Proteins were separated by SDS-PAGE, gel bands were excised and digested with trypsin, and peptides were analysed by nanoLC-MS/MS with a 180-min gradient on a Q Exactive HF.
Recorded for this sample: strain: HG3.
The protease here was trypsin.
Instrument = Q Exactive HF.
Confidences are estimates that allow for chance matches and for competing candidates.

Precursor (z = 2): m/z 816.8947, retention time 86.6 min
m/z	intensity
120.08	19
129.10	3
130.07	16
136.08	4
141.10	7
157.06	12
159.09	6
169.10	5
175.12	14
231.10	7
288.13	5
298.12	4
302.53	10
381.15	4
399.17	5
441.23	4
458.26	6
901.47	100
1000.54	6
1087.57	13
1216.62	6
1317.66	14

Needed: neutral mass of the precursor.
A neutral mass of 1631.775 Da follows from (m/z − 1.00728) × 2.

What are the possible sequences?
EWTESVPAFQPWR (99%)

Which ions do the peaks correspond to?
- Imm-F, 120.08
- int PA-CO, 141.10
- Imm-W, 159.09
- int PA, 169.10
- y1, 175.12
- int TE, 231.10
- a2, 288.13
- b2-H2O, 298.12
- b3-H2O, 399.17
- y3-NH3, 441.23
- y3, 458.26
- y7, 901.47
- y8, 1000.54
- y9, 1087.57
- y10, 1216.62
- y11, 1317.66

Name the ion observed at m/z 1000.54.
The m/z 1000.54 peak is y8, meaning the last 8 residues (VPAFQPWR), charge 1+.

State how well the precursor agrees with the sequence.
Calculated m/z: 816.8939; error: +1.0 ppm.

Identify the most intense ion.
Assignment for m/z 901.47: y7, i.e. the last 7 residues (PAFQPWR), charge 1+.

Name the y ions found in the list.
y1, y3, y7, y8, y9, y10 and y11.